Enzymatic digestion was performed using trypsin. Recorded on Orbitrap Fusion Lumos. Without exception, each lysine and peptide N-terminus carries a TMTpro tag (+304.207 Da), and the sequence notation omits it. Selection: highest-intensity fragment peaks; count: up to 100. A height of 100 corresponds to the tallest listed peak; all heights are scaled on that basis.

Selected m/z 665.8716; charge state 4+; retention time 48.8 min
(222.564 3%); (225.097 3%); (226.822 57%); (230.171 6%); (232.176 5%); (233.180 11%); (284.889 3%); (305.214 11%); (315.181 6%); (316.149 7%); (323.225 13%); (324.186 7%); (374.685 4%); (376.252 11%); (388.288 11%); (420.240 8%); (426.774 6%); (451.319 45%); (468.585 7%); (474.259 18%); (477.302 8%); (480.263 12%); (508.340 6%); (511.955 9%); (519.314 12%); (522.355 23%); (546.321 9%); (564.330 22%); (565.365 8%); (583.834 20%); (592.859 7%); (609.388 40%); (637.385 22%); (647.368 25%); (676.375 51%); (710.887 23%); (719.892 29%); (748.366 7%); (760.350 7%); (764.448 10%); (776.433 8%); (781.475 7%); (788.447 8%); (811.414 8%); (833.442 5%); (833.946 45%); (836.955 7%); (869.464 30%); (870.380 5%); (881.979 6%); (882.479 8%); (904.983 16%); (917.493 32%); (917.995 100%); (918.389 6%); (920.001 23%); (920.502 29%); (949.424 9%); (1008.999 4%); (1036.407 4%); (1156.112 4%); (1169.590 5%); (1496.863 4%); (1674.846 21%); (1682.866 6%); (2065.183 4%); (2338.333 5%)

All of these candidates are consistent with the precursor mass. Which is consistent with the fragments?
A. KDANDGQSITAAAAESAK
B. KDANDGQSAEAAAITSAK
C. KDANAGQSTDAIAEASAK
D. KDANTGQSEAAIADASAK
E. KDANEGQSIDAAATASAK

(E)
How many b and y ions match? 7 for A, 7 for B, 8 for C, 7 for D and 13 for E.

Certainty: 99%
Identified fragments: 305.21 = cleaved tag, 316.15 = int. SID, 426.77 = b2²⁺, 451.32 = y1, 519.31 = b4²⁺, 522.36 = y2, 583.83 = b5²⁺, 609.39 = y3, 676.38 = b7²⁺, 710.89 = b8-H2O²⁺, 719.89 = b8²⁺, 764.45 = y5-NH3, 776.43 = b9²⁺, 781.48 = y5, 833.95 = b10²⁺, 869.46 = b11²⁺, 904.98 = b12²⁺